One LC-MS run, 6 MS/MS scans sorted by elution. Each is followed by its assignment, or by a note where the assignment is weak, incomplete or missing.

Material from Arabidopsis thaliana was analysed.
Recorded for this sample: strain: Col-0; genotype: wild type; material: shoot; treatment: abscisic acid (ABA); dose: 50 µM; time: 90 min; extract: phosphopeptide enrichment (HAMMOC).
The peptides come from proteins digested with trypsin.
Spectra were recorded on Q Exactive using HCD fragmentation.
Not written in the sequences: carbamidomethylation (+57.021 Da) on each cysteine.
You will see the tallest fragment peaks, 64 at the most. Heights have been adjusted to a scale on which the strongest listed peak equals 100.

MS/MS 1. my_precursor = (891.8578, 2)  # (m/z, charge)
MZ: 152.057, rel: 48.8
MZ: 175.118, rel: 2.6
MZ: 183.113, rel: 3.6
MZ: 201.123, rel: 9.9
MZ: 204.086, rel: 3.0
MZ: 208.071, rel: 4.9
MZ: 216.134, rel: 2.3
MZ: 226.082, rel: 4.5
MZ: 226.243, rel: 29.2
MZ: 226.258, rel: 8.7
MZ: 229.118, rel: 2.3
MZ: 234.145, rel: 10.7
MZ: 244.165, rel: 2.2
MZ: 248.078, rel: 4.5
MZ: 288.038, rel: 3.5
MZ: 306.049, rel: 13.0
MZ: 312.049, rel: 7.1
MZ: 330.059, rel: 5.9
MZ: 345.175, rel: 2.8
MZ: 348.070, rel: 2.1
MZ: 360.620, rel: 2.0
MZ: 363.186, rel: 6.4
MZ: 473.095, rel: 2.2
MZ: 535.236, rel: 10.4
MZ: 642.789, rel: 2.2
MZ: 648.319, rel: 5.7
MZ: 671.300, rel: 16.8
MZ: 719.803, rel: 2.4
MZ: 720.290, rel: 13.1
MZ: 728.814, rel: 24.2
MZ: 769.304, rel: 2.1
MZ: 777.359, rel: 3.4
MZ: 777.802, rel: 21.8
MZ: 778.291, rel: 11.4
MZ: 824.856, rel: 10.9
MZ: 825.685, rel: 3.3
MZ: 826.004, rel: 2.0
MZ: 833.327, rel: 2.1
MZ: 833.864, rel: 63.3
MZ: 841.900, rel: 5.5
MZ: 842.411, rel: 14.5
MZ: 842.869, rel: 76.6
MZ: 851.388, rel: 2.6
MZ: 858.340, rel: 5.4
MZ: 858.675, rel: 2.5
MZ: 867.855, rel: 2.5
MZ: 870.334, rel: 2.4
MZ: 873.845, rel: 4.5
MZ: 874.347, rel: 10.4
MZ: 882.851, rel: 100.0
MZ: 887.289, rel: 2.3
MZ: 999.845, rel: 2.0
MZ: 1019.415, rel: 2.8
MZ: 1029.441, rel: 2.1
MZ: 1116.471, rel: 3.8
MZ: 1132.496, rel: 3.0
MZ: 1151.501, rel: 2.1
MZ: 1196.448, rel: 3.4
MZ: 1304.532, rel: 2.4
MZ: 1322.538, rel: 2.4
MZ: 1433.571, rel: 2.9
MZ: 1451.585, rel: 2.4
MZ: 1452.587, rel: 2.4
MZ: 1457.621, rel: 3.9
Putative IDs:
* EVN(deam)GS(ph)VSHDEIGDESK: highly likely, 90%
Cleavages seen: 9 of 15
Peak identities:
201.123	a_2
216.134	y_2-H2O
229.118	b_2
234.145	y_2
345.175	y_3-H2O
363.186	y_3
535.236	y_5
642.789	y_12-H3PO4++
648.319	y_6
671.300	y_13-H3PO4++
720.290	y_13++
728.814	y_14-H3PO4++
777.359	y_7
777.802	y_14++
842.869	prec-H3PO4++
882.851	prec-H2O++
1029.441	y_9
1116.471	y_10
1322.538	b_13-H3PO4
1451.585	b_14-H3PO4
1452.587	b_14-H3PO4 isotope

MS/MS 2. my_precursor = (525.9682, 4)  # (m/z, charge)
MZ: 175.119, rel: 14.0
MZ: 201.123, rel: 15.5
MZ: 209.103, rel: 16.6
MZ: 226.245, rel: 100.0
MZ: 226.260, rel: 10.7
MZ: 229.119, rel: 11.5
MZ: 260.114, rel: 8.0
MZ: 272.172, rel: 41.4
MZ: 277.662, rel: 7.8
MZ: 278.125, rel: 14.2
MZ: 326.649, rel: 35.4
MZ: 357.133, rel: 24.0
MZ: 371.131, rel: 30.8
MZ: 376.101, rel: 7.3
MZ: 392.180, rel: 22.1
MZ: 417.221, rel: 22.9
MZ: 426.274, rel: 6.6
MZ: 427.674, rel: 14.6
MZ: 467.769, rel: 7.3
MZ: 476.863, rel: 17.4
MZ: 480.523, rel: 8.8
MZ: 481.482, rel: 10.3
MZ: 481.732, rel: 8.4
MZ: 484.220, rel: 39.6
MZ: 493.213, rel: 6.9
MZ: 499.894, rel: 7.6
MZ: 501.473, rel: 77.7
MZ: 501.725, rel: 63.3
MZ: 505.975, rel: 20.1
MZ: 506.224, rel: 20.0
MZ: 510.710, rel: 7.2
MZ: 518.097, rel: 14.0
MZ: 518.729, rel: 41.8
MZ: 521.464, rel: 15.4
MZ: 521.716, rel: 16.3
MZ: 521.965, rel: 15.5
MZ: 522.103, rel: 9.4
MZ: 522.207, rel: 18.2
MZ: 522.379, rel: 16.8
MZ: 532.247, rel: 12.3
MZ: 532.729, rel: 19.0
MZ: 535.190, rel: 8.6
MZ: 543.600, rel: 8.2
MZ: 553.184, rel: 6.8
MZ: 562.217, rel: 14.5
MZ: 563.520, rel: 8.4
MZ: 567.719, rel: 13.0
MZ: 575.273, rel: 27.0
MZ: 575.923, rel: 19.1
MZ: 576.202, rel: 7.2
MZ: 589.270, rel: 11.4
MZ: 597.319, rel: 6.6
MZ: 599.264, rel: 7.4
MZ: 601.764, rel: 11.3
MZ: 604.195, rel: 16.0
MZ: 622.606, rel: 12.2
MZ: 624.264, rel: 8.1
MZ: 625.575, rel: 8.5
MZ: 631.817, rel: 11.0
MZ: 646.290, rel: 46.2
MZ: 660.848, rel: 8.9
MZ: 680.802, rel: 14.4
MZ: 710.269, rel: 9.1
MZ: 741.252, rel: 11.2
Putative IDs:
* HAS(ph)PMHLIS(ph)PSHGGN(deam)GGGAR: about even, 40%
Peak identities:
175.119	y_1
209.103	b_2
278.125	b_3-H3PO4
371.131	b_6++
376.101	b_3
392.180	y_9++
417.221	y_5
427.674	b_7++
484.220	b_8++
499.894	y_15+++
501.473	prec-H3PO4++++
501.725	prec-H3PO4++++ isotope
506.224	b_5-H3PO4
518.729	b_9-H3PO4++
521.464	prec-H2O++++
521.716	prec-NH3++++
521.965	prec-NH3++++ isotope
532.247	y_6
562.217	b_15+++
567.719	b_9++
575.273	y_13-H3PO4++
575.923	y_17+++
576.202	a_5
589.270	y_7
604.195	b_5
624.264	y_13++
631.817	y_14-H3PO4++
646.290	y_8
680.802	y_14++
741.252	b_6

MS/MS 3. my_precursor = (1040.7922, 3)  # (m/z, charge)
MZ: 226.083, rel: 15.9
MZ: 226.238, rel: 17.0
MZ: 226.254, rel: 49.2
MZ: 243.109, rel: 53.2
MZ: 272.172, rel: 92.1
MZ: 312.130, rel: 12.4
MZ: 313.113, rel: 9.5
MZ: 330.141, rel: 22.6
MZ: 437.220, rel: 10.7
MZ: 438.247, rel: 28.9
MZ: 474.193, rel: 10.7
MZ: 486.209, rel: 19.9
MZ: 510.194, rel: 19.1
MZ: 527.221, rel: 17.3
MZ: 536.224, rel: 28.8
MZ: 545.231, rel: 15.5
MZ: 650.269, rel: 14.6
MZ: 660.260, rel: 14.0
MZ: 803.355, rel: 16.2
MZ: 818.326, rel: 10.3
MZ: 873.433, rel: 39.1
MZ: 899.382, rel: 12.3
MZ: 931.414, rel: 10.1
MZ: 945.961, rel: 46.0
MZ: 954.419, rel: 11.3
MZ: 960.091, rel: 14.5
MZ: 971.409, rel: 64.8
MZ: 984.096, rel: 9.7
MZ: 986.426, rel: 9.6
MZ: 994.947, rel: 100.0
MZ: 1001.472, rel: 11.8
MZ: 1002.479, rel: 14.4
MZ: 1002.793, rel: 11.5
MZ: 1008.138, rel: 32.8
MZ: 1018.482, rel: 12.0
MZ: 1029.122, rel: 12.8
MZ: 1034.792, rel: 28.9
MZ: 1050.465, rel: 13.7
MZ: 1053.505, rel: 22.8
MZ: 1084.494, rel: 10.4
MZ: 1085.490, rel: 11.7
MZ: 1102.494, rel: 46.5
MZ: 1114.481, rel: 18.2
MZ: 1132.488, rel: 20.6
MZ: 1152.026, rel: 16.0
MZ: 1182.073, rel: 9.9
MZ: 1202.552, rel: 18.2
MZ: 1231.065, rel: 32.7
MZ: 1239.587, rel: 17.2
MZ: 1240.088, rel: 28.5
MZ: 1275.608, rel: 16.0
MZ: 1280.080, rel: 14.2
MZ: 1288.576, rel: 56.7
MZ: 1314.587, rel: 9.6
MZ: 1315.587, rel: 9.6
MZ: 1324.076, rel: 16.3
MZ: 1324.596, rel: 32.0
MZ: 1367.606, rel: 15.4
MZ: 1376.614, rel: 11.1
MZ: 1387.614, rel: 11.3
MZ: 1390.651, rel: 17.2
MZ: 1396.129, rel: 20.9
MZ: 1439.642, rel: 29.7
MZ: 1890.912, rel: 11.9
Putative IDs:
* NGASGSAN(deam)GTVSQPSAQGSFTELPSHNPS(ph)PR: highly likely, 90%
Cleavages seen: 18 of 30
Peak identities:
226.083	b_3-NH3
243.109	b_3
272.172	y_2
312.130	b_4-H2O
313.113	b_4-NH3
330.141	b_4
437.220	y_8-H3PO4++
438.247	y_4-H3PO4
474.193	b_6
486.209	y_8++
527.221	b_7-H2O
536.224	y_4
545.231	b_7
650.269	y_5
660.260	b_8
803.355	y_14++
818.326	b_10
873.433	y_8-H3PO4
899.382	b_11-H2O
945.961	y_18-H3PO4++
960.091	y_28+++
971.409	y_8
986.426	b_12-H2O
994.947	y_18++
1008.138	prec-H3PO4+++
1034.792	prec-H2O+++
1050.465	y_19-NH3++
1053.505	y_20-H3PO4++
1084.494	y_9
1085.490	y_9 isotope
1102.494	y_20++
1114.481	b_13-H2O
1132.488	b_13
1152.026	y_21++
1182.073	y_23-H3PO4++
1202.552	y_22++
1231.065	y_23++
1239.587	y_24-H3PO4++
1240.088	y_24-H3PO4++ isotope
1288.576	y_24++
1314.587	y_11
1315.587	y_25-NH3++
1367.606	y_26++
1387.614	b_16
1390.651	y_28-H3PO4++
1396.129	y_27++
1439.642	y_28++
1890.912	y_18-H3PO4

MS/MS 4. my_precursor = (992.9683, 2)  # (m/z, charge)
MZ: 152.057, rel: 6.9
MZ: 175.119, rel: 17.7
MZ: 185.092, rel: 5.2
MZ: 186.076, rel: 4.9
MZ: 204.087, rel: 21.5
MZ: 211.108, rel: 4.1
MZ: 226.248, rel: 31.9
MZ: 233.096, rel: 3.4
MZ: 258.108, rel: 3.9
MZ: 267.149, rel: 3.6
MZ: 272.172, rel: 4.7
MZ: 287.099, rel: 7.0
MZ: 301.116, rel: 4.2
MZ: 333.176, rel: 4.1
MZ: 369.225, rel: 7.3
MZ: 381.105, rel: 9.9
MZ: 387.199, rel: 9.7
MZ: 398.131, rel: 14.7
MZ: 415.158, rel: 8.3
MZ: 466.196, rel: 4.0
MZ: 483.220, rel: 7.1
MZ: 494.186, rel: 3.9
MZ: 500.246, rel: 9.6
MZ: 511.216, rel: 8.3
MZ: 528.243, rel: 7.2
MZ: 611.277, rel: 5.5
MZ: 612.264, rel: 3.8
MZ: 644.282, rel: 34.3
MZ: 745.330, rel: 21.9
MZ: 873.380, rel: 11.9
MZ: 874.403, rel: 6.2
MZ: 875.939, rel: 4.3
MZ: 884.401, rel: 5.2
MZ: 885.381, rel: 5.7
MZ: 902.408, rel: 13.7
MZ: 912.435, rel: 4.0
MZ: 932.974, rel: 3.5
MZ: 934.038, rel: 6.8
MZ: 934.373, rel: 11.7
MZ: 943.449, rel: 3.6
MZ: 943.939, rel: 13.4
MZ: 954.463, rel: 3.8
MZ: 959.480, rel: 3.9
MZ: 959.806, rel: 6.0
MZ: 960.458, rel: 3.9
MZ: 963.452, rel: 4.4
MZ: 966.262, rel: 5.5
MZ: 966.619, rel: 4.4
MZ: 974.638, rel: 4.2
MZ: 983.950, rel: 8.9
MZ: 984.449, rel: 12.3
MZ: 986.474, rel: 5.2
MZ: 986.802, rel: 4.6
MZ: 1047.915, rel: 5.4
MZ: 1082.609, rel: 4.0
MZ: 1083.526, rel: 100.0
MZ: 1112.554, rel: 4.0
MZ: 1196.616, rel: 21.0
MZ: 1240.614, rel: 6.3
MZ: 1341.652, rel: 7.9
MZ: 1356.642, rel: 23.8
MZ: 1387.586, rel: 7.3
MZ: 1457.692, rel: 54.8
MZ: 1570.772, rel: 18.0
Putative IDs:
* NN(deam)GQITCLPLQTPCPDR: highly likely, 95%
Cleavages seen: 11 of 16
Peak identities:
175.119	y_1
287.099	b_3
301.116	int(N(deam)GQ)
387.199	y_3
398.131	b_4-NH3
415.158	b_4
500.246	a_5
511.216	b_5-NH3
528.243	b_5
611.277	b_6-H2O
612.264	b_6-NH3
644.282	y_5
745.330	y_6
884.401	b_8-H2O
885.381	b_8-NH3
902.408	b_8
984.449	prec-NH3++
986.474	y_8
1083.526	y_9
1196.616	y_10
1341.652	b_12
1356.642	y_11
1457.692	y_12
1570.772	y_13

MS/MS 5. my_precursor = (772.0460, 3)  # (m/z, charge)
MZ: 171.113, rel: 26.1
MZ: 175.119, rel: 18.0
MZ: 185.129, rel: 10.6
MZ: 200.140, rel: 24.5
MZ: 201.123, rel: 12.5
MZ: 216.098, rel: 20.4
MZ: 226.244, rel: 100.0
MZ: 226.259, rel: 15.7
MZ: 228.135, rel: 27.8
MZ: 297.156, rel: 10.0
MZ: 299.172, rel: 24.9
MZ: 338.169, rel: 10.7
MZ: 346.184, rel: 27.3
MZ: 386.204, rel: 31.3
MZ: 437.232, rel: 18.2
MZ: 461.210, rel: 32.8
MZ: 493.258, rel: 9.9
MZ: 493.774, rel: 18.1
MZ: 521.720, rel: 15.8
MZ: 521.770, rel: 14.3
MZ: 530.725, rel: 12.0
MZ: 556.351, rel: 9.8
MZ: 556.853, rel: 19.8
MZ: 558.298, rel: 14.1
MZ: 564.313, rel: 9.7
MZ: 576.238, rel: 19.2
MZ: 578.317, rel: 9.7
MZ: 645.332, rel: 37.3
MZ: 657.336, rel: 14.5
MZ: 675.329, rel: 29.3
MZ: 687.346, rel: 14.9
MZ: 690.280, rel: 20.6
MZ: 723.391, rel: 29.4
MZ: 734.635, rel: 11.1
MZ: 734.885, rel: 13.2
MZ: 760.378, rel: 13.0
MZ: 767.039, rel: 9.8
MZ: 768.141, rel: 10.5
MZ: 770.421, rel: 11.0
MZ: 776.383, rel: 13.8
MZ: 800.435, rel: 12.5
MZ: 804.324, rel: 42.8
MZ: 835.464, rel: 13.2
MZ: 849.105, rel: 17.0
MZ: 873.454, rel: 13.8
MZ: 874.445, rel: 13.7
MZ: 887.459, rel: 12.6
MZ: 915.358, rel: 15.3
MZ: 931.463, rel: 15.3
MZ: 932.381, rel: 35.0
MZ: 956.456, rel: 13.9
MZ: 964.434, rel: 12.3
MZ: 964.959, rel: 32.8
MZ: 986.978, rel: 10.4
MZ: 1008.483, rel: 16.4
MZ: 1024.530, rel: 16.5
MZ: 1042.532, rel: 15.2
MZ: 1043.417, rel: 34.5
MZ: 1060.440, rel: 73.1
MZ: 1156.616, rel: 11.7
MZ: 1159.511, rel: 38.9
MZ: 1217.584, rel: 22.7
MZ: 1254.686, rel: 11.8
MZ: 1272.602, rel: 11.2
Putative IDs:
* AVQSPGFLNQLVQQNNN(deam)DGNR: highly likely, 95%
Cleavages seen: 15 of 20
Peak identities:
171.113	b_2
175.119	y_1
200.140	int(VQ-CO)
216.098	int(QS)
228.135	int(VQ)
299.172	b_3
346.184	y_3
386.204	b_4
461.210	y_4
521.720	y_9-H2O++
530.725	y_9++
576.238	y_5
657.336	int(PGFLNQ)
687.346	b_7
690.280	y_6
800.435	b_8
804.324	y_7
915.358	y_8-NH3
932.381	y_8
956.456	y_17-NH3++
964.959	y_17++
1008.483	y_18++
1024.530	b_10-H2O
1042.532	b_10
1043.417	y_9-NH3
1060.440	y_9
1159.511	y_10
1254.686	b_12
1272.602	y_11

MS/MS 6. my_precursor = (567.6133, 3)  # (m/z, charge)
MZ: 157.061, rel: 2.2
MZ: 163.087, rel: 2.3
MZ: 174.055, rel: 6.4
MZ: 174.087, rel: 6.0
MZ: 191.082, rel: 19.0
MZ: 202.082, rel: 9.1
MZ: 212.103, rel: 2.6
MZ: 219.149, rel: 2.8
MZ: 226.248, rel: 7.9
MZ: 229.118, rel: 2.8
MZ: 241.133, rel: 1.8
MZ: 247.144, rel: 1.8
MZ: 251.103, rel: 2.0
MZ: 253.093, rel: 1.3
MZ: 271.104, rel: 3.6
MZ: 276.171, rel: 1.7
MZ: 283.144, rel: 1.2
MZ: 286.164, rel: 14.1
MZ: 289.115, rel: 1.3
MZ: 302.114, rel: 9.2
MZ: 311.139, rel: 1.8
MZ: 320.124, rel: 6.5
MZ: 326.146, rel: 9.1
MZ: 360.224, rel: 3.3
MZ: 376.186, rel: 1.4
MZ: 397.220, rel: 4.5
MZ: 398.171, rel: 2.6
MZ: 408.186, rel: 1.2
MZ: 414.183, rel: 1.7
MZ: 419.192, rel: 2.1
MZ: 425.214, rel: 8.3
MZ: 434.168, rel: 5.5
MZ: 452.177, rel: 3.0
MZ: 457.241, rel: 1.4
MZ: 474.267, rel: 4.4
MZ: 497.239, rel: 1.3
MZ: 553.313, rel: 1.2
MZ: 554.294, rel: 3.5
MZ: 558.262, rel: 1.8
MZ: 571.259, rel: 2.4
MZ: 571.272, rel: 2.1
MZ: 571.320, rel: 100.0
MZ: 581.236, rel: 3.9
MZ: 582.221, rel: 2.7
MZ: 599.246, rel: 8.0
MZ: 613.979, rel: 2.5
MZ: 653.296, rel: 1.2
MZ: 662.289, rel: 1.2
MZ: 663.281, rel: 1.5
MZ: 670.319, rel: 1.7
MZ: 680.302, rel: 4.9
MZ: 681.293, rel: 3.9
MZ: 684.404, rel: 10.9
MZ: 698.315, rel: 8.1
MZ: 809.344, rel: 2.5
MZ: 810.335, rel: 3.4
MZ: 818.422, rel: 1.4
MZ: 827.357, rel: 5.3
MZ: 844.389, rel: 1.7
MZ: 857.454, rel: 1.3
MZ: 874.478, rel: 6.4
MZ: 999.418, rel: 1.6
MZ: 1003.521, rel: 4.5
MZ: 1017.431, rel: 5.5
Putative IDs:
* NSSYFVEW(kyn)IPNNVK: highly likely, 90%
Cleavages seen: 10 of 13
Peak identities:
174.087	a_2
202.082	b_2
212.103	int(PN)
219.149	int(FV-CO)
229.118	int(VE)
247.144	int(FV)
251.103	int(SY)
271.104	b_3-H2O
283.144	int(YF-CO)
286.164	y_5++
289.115	b_3
302.114	int(EW(kyn)-H2O)
311.139	int(YF)
320.124	int(EW(kyn))
326.146	int(PNN)
360.224	y_3
376.186	int(FVE)
398.171	int(SYF)
419.192	int(VEW(kyn))
425.214	int(PNNV)
434.168	b_4-H2O
452.177	b_4
457.241	y_4-NH3
474.267	y_4
497.239	int(SYFV)
554.294	y_5-NH3
571.320	y_5
581.236	b_5-H2O
582.221	b_5-NH3
599.246	b_5
670.319	a_6
680.302	b_6-H2O
681.293	b_6-NH3
684.404	y_6
698.315	b_6
809.344	b_7-H2O
810.335	b_7-NH3
827.357	b_7
857.454	y_7-NH3
874.478	y_7
999.418	b_8-H2O
1003.521	y_8
1017.431	b_8